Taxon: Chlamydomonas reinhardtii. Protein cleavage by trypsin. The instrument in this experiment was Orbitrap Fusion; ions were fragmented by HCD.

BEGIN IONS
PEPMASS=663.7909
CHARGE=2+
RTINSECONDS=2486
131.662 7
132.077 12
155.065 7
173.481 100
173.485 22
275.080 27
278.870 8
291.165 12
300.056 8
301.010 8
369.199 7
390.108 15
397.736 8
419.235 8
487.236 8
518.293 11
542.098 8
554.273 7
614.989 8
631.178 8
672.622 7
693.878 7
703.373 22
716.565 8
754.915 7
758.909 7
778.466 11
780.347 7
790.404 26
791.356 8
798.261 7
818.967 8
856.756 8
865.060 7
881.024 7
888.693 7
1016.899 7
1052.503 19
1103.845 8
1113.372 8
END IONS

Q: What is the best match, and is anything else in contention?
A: NC(+57.02)DFSGQNLSGK
Estimated confidence: near certain, 99%
Lower-ranked matches: -

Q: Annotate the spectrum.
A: 275.080 is b2 | 790.404 is y8 | 703.373 is y7 | 1052.503 is y10 | 390.108 is b3 | 291.165 is y3 | 518.293 is y5

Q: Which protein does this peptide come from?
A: Uncharacterized protein (CHLRE_16g655150v5, A0A2K3CT48), residues 64 to 75.

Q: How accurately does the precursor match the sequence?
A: The error is +0.2 ppm, given a calculated m/z of 663.7908.